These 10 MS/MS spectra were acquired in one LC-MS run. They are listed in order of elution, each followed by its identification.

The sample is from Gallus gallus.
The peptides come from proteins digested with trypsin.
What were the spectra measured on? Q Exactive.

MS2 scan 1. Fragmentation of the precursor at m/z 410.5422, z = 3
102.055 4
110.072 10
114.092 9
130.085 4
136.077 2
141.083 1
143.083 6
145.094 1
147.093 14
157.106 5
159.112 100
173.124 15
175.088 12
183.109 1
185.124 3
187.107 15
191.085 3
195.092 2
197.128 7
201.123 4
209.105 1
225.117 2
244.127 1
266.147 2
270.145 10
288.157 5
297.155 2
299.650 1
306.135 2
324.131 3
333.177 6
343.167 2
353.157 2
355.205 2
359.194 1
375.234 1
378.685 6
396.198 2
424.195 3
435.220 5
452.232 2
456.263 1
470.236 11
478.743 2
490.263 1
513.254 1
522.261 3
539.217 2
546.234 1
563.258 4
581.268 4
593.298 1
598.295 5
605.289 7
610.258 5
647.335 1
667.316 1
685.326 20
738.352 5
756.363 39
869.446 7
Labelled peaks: 333.18 = y3 +GEK, 470.24 = y4 +H, 598.30 = y5 +Q, 299.65 = y5^2, 685.33 = y6 +S, 343.17 = y6^2, 756.36 = y7 +A, 378.69 = y7^2, 869.45 = y8 +I, 478.74 = y9^2 +S, 522.26 = y10^2 +S, 187.11 = b2 +SV, 130.09 = y1-NH3, 581.27 = y5-NH3, 667.32 = y6-H2O, 738.35 = y7-H2O, 513.25 = y10-H2O^2, 159.11 = a2, 201.12 = internal SI, 270.15 = internal SSI-H2O, 288.16 = internal SSI, 324.13 = internal HGE, 353.16 = internal SQH, 359.19 = internal SSIA, 424.20 = internal ASQH, 102.06 = imm E, 110.07 = imm H
Leading candidate: SVSSIASQHGEK (99%)
Modified residues: none
Error: -0.0 ppm
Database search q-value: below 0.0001
Order not fixed by the main ion series: S1-V2, G10-K12

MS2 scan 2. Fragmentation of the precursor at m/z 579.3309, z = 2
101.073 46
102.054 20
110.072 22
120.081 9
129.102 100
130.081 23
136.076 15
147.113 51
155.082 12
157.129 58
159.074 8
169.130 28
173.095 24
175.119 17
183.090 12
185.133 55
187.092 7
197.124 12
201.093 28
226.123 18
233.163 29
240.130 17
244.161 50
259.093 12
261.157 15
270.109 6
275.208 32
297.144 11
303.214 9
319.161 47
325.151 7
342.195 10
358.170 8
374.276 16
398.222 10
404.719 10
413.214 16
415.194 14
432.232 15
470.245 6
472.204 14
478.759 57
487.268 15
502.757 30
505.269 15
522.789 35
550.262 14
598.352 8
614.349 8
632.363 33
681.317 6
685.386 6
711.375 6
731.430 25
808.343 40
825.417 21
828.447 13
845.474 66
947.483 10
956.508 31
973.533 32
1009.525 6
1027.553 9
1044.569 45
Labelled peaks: 147.11 = y1 +K, 275.21 = y2 +K, 374.28 = y3 +V, 632.36 = y5 +EE, 731.43 = y6 +V, 845.47 = y7 +N, 973.53 = y8 +Q, 487.27 = y8^2, 1044.57 = y9 +A, 522.79 = y9^2, 129.10 = y1-H2O, 614.35 = y5-H2O, 828.45 = y7-NH3, 956.51 = y8-NH3, 478.76 = y8-NH3^2, 413.21 = internal AQNV, 472.20 = internal NVEE, 102.05 = imm E
Leading candidate: IAQNVEEVKK (99%)
Modified residues: none
Error: +1.8 ppm
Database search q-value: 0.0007
Order not fixed by the main ion series: none

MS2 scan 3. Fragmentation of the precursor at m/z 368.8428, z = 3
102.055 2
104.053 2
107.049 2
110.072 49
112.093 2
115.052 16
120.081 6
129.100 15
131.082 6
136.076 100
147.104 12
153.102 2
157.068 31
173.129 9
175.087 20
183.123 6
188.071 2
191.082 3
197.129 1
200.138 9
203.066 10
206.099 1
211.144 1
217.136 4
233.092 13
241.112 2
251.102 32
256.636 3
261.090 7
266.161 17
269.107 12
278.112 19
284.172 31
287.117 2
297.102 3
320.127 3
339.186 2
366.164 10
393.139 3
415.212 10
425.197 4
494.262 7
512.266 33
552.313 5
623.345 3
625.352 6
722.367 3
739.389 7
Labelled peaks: 284.17 = y2 +HK, 415.21 = y3 +M, 512.27 = y4 +P, 256.64 = y4^2, 625.35 = y5 +L, 739.39 = y6 +N, 203.07 = b2 +SD, 266.16 = y2-H2O, 722.37 = y6-NH3, 211.14 = internal LP, 241.11 = internal MH-CO, 269.11 = internal MH, 278.11 = internal YN, 393.14 = internal DYN, 104.05 = imm M, 110.07 = imm H, 136.08 = imm Y
Leading candidate: SDYNLPMHK (99%)
Modified residues: none
Error: -0.4 ppm
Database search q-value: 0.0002
Order not fixed by the main ion series: S1-D2, H8-K9

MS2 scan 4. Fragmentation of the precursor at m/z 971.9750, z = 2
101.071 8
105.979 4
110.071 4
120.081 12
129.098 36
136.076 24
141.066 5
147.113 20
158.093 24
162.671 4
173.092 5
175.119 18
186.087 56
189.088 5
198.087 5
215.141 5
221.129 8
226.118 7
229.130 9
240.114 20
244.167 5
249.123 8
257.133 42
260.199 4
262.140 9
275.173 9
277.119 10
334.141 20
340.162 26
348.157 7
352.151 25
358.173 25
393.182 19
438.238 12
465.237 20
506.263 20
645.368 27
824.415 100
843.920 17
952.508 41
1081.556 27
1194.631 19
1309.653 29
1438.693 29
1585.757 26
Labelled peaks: 147.11 = y1 +K, 275.17 = y2 +Q, 438.24 = y3 +Y, 824.42 = y7, 952.51 = y8 +K, 1081.56 = y9 +E, 1194.63 = y10 +I, 1309.65 = y11 +D, 1438.69 = y12 +E, 1585.76 = y13 +F, 843.92 = y14^2 +T, 186.09 = b2 +NA, 358.17 = b4 +AT, 340.16 = b4-H2O, 158.09 = a2, 229.13 = a3, 173.09 = internal AT, 189.09 = internal TS, 221.13 = internal TF-CO, 249.12 = internal TF, 277.12 = internal FE, 334.14 = internal STY-H2O, 352.15 = internal STY, 101.07 = imm Q, 120.08 = imm F, 136.08 = imm Y
Leading candidate: NAATFEDIEKPTSTYQK (99%)
Modified residues: none
Error: +1.8 ppm
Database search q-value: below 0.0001
Order not fixed by the main ion series: N1-A2, P11-T14

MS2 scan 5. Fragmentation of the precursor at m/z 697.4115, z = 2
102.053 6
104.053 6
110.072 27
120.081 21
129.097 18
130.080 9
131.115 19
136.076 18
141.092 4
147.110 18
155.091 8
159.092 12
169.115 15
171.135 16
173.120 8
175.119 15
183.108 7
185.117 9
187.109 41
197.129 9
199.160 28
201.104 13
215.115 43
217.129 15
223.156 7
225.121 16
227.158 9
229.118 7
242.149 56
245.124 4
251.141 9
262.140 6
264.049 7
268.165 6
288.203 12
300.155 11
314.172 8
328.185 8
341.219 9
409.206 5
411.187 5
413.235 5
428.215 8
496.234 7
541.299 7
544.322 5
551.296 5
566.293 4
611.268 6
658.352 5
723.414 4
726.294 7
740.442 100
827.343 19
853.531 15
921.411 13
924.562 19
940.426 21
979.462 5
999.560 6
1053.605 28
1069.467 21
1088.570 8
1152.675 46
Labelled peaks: 175.12 = y1 +R, 544.32 = y5, 740.44 = y7 +PV, 853.53 = y8 +I, 924.56 = y9 +A, 1053.61 = y10 +E, 1152.68 = y11 +V, 242.15 = b2 +IQ, 341.22 = b3 +V, 541.30 = b5 +EA, 215.12 = y2-NH3, 723.41 = y7-NH3, 225.12 = b2-NH3, 268.17 = internal PVA, 300.16 = internal VEA, 314.17 = internal EAI, 428.22 = internal QVEA
Leading candidate: IQVEAIPVALQGR (99%)
Modified residues: none
Error: -0.3 ppm
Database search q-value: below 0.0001
Order not fixed by the main ion series: I1-Q2, P7-V8, A9-G12

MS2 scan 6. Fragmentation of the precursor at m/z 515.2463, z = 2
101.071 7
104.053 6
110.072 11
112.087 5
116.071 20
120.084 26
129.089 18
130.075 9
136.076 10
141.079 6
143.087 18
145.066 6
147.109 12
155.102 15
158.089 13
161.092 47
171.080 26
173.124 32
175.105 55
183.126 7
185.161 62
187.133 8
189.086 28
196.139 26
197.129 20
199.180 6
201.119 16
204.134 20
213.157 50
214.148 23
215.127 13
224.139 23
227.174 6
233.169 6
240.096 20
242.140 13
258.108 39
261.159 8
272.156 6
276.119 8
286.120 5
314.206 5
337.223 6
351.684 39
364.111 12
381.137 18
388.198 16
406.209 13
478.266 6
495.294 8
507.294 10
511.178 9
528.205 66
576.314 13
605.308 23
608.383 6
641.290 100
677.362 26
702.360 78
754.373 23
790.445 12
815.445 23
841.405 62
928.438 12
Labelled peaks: 381.14 = y3 +C(mmts)GR, 528.21 = y4 +F, 641.29 = y5 +L, 754.37 = y6 +I, 841.41 = y7 +S, 928.44 = y8 +S, 189.09 = b2 +TS, 276.12 = b3 +S, 364.11 = y3-NH3, 511.18 = y4-NH3, 258.11 = b3-H2O, 161.09 = a2, 314.21 = internal SIL, 112.09 = imm R-NH3
Leading candidate: TSSILFC(mmts)GR (99%)
Modified residues: methylthio (MMTS) blocking on C7
Error: -0.3 ppm
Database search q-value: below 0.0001
Order not fixed by the main ion series: C7-R9

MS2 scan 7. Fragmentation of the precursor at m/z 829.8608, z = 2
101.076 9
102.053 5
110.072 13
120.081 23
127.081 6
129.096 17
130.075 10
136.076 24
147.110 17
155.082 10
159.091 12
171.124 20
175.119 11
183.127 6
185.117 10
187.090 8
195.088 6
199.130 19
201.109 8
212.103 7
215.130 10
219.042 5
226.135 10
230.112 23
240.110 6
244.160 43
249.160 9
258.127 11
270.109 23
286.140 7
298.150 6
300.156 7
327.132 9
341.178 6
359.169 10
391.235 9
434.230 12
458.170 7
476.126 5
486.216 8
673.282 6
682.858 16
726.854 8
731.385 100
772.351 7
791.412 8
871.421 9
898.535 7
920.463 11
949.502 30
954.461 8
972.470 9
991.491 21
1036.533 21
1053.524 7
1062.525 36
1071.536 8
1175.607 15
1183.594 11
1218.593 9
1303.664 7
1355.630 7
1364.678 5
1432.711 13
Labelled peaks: 949.50 = y8, 1036.53 = y9 +S, 1183.59 = y10 +F, 1355.63 = y12 +GD, 726.85 = y13^2 +P, 476.13 = b5, 120.08 = imm F
Leading candidate: C(mmts)GPGDFSPSFTELQK (90%)
Modified residues: methylthio (MMTS) blocking on C1
Error: -2.8 ppm
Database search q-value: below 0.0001
Order not fixed by the main ion series: C1-G2, G4-D5, P8-K15

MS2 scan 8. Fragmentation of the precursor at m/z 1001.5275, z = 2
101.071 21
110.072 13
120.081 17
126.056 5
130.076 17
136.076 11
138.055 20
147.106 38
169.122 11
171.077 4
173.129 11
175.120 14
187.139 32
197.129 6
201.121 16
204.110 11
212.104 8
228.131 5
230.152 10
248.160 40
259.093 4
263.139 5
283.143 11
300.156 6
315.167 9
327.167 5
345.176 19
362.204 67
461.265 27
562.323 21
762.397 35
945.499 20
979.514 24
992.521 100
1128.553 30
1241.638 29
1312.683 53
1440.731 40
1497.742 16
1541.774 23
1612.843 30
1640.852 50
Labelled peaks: 248.16 = y2 +TK, 362.20 = y3 +N, 562.32 = y5 +TV, 1128.55 = b9, 1241.64 = b10 +L, 1312.68 = b11 +A, 1440.73 = b12 +Q, 1541.77 = b13 +T, 1640.85 = b14 +V, 230.15 = y2-H2O, 345.18 = y3-NH3, 197.13 = b2-H2O, 762.40 = b13-H2O^2, 992.52 = precursor-H2O^2, 259.09 = internal EE, 315.17 = internal TVN, 101.07 = imm Q
Leading candidate: TLEEQLREELAQTVNTK (90%)
Modified residues: none
Error: +1.3 ppm
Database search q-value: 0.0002
Order not fixed by the main ion series: T1-E9, T16-K17

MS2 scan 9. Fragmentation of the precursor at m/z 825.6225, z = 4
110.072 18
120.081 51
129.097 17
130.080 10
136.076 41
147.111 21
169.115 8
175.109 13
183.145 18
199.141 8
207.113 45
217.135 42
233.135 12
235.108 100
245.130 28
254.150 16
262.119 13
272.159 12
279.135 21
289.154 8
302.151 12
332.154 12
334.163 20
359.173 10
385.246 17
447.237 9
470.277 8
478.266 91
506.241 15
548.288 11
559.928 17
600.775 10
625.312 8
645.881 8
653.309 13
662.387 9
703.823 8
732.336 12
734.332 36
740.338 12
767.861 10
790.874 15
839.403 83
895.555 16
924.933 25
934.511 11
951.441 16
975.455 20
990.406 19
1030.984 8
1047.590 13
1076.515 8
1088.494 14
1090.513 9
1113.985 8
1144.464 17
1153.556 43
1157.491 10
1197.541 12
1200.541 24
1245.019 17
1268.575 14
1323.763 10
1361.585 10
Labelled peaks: 147.11 = y1 +K, 478.27 = y4 +PYA, 951.44 = y9, 1088.49 = y10 +H, 734.33 = y14^2, 790.87 = y15^2 +L, 559.93 = y16^3 +P, 924.93 = y18^2 +GN, 975.46 = y19^2 +T, 1113.99 = y21^2 +C(mmts)Q, 1157.49 = y22^2 +S, 1361.59 = y26^2, 235.11 = b2 +YA, 839.40 = b8, 1030.98 = y20-NH3^2, 207.11 = a2, 217.14 = internal PF-CO, 245.13 = internal PF, 262.12 = internal FGG, 302.15 = internal PFG, 506.24 = internal PFGGF, 653.31 = internal PFGGFF, 110.07 = imm H, 120.08 = imm F, 136.08 = imm Y
Leading candidate: YAVPFGGFFSC(mmts)QTGNPLGGQHHGTAEDPYAK (90%)
Modified residues: methylthio (MMTS) blocking on C11
Error: +0.3 ppm
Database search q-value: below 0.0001
Order not fixed by the main ion series: Y1-A2, V3-F5, G6-F8, C11-Q12, G14-N15, G18-H21, G23-D27, P28-A30

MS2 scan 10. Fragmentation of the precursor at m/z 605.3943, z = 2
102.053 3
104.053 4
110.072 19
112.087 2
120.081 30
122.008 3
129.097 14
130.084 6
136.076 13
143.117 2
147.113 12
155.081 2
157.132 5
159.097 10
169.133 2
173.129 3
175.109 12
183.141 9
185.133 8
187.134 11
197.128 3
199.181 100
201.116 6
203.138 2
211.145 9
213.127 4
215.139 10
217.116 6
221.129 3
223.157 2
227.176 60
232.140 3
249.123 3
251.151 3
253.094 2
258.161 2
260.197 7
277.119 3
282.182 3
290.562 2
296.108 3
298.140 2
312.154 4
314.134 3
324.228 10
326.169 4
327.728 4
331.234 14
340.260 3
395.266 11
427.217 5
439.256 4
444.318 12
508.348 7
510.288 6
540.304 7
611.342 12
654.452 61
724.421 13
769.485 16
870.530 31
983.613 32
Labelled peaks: 147.11 = y1 +K, 260.20 = y2 +L, 331.23 = y3 +A, 444.32 = y4 +L, 654.45 = y6 +PL, 327.73 = y6^2, 769.49 = y7 +D, 870.53 = y8 +T, 983.61 = y9 +L, 227.18 = b2 +LL, 340.26 = b3 +L, 130.08 = y1-NH3, 199.18 = a2, 197.13 = internal LT-H2O, 211.15 = internal PL, 215.14 = internal LT, 314.13 = internal TDP, 324.23 = internal PLL, 326.17 = internal DPL, 395.27 = internal PLLA, 427.22 = internal LTDP, 439.26 = internal DPLL, 508.35 = internal PLLAL
Leading candidate: LLLTDPLLALK (99%)
Modified residues: none
Error: -0.3 ppm
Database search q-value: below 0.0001
Order not fixed by the main ion series: P6-L7